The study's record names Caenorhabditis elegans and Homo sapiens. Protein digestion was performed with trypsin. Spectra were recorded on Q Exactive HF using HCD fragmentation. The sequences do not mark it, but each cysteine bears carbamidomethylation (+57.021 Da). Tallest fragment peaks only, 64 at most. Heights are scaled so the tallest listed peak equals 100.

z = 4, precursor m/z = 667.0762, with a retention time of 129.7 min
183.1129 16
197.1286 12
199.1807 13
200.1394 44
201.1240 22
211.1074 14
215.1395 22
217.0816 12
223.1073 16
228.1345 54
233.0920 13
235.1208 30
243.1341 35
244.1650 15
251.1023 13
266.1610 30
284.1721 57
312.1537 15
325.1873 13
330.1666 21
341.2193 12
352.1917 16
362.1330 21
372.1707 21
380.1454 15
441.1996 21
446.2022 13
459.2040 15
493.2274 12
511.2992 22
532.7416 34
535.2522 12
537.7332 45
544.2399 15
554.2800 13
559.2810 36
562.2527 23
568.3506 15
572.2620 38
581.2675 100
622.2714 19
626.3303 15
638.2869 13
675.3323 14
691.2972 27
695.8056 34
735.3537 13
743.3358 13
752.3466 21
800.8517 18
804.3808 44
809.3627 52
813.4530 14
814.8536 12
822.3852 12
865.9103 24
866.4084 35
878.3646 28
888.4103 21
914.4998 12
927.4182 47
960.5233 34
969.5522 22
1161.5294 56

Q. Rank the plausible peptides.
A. YSELELSILNINDPHGEDDGAVHK (99%)

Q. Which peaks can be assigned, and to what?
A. {"internal LS-H2O": 183.1129, "internal LN-CO": 200.1394, "internal LS": 201.1240, "internal EL-CO": 215.1395, "internal SE": 217.0816, "a2": 223.1073, "internal LN": 228.1345, "b2-H2O": 233.0920, "internal PH": 235.1208, "internal EL": 243.1341, "b2": 251.1023, "y2-H2O": 266.1610, "y2": 284.1721, "internal SEL-H2O": 312.1537, "internal SEL": 330.1666, "internal ILN": 341.2193, "b3-H2O": 362.1330, "b3": 380.1454, "b4": 493.2274, "y5": 511.2992, "y10²⁺": 532.7416, "y11-H2O²⁺": 572.2620, "y11²⁺": 581.2675, "b5": 622.2714, "y6": 626.3303, "y13²⁺": 695.8056, "b6": 735.3537, "y14-H2O²⁺": 743.3358, "y14²⁺": 752.3466, "y15-NH3²⁺": 800.8517, "b7-H2O": 804.3808, "y15²⁺": 809.3627, "b7": 822.3852, "y16²⁺": 865.9103, "y16²⁺ isotope": 866.4084, "y9": 927.4182, "y11": 1161.5294}

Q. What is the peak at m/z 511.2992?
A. It is y5 at m/z 511.2992: the last 5 residues (GAVHK), charge 1+.